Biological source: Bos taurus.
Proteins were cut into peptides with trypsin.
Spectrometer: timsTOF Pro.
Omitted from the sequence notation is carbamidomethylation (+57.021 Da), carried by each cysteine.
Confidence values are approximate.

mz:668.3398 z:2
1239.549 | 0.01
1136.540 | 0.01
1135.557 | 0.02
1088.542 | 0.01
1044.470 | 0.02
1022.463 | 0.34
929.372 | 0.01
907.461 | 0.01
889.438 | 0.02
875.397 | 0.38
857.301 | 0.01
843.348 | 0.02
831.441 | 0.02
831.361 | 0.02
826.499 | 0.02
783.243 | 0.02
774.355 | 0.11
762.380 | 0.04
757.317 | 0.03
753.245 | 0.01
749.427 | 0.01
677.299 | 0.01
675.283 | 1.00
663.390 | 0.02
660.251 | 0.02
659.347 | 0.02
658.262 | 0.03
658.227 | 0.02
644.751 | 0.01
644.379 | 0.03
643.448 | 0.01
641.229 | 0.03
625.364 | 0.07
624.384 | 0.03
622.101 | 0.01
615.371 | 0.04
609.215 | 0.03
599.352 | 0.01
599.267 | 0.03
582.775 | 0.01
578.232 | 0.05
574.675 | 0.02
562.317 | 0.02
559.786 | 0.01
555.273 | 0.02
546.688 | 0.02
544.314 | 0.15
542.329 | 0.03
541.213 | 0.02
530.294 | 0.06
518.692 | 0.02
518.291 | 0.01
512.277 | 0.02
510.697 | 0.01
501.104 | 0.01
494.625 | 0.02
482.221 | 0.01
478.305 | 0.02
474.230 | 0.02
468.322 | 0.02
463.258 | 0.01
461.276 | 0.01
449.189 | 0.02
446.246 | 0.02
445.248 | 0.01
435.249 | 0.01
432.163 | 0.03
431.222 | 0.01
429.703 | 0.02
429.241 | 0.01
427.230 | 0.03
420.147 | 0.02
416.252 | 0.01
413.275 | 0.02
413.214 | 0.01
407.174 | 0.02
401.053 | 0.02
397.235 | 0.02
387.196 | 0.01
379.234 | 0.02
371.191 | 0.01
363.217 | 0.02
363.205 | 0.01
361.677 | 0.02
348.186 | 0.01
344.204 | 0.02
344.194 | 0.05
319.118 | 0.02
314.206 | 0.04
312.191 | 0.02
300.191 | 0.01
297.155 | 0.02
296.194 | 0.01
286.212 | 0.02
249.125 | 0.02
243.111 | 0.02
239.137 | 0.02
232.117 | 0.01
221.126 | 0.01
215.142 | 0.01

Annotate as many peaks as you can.
y3 +NCR at 449.189, y4 +E at 578.232, y5 +P at 675.283, y6 +V at 774.355, y7 +T at 875.397, y8 +F at 1022.463, b3 +LTV at 314.206, b4 +F at 461.276, b5 +T at 562.317, y3-NH3 at 432.163, y5-NH3 at 658.262, y6-NH3 at 757.317, b3-H2O at 296.194, b5-H2O at 544.314, a3 at 286.212

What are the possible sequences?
{"LTVFTVPENCR": "very strong, 99%"}

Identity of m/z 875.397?
That's y7 at m/z 875.397, in other words the last 7 residues (TVPENCR), charge 1+.